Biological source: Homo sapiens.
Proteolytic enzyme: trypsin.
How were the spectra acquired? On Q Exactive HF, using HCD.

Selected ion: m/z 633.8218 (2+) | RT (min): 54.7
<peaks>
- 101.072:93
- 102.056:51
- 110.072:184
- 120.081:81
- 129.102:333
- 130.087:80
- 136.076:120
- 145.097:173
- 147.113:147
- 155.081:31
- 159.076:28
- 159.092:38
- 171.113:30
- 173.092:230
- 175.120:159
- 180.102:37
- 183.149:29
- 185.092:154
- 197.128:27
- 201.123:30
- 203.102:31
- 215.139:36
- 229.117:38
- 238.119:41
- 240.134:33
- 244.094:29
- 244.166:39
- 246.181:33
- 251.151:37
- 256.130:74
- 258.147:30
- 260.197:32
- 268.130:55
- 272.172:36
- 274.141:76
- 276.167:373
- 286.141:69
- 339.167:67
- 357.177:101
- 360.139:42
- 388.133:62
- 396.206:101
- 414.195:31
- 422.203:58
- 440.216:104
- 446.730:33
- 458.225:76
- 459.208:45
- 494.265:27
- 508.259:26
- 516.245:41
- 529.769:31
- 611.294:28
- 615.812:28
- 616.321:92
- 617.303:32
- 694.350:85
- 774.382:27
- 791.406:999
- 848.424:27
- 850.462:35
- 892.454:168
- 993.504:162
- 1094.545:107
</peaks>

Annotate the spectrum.
m/z 120.081: F immonium
m/z 145.097: a2
m/z 155.081: b2-H2O
m/z 173.092: b2
m/z 175.120: y1
m/z 185.092: TT-H2O internal
m/z 203.102: TT internal
m/z 256.130: b3-H2O
m/z 274.141: b3
m/z 276.167: y2
m/z 339.167: y6-NH3 2+
m/z 357.177: b4-H2O
m/z 396.206: y7 2+
m/z 446.730: y8 2+
m/z 458.225: b5-H2O
m/z 516.245: PGFVD internal
m/z 694.350: y6
m/z 774.382: y7-NH3
m/z 791.406: y7
m/z 892.454: y8
m/z 993.504: y9
m/z 1094.545: y10

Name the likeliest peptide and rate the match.
TATTTPGFVDTR, very strong, 99%

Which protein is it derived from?
Protein FAM193A (FAM193A, P78312), residues 705 to 716.

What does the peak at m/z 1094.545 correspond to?
m/z 1094.545 corresponds to y10, i.e. the last 10 residues (TTTPGFVDTR), charge 1+.

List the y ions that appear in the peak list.
y1, y2, y6, y7, y8, y9 and y10.

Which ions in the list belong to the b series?
b2 and b3.